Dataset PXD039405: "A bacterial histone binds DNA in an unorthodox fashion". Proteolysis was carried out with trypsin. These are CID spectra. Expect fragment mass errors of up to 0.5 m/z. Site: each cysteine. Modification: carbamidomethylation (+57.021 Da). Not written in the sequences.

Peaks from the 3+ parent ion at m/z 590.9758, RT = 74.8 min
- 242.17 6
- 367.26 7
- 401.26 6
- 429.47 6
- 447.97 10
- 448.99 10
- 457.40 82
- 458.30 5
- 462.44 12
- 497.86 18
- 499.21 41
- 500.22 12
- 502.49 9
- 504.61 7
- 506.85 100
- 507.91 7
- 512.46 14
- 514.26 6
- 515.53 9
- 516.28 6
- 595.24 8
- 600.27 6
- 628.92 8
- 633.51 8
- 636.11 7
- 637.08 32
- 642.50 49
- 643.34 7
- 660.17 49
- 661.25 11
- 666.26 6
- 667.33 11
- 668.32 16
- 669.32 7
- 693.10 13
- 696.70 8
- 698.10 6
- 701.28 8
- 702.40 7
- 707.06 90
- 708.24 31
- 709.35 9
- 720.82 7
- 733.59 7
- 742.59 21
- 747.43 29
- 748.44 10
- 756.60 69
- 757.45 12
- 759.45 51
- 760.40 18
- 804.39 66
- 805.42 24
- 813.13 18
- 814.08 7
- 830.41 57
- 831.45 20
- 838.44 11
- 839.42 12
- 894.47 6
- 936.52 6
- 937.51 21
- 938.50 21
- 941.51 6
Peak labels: 660.17 -> y6, 759.45 -> y7 +V, 830.41 -> y8 +A, 637.08 -> y12++, 499.21 -> b4, 600.27 -> b5 +T, 804.39 -> b7 +FG, 941.51 -> b8 +H, 506.85 -> b9++ +A, 642.50 -> b12++ +VGD, 707.06 -> b13++ +E, 756.60 -> b14++ +V, 813.13 -> b15++ +I, 367.26 -> b3-NH3, 462.44 -> b8-H2O++, 497.86 -> b9-H2O++, 747.43 -> b6 or b14-H2O++, 500.22 -> b4 isotope, 661.25 -> y6 isotope, 760.40 -> y7 isotope, 805.42 -> b7 isotope, 831.45 -> y8 isotope
Candidate: RINDTFGHAVGDEVIK (99%)
Modifications: none; Formula: C77H123N23O25; Theoretical neutral mass: 1769.9060 Da; Precursor mass error: -0.3 ppm; Cleavages seen: 10 of 15; Species: Bdellovibrio bacteriovorus; Neutral mass: 1769.906 Da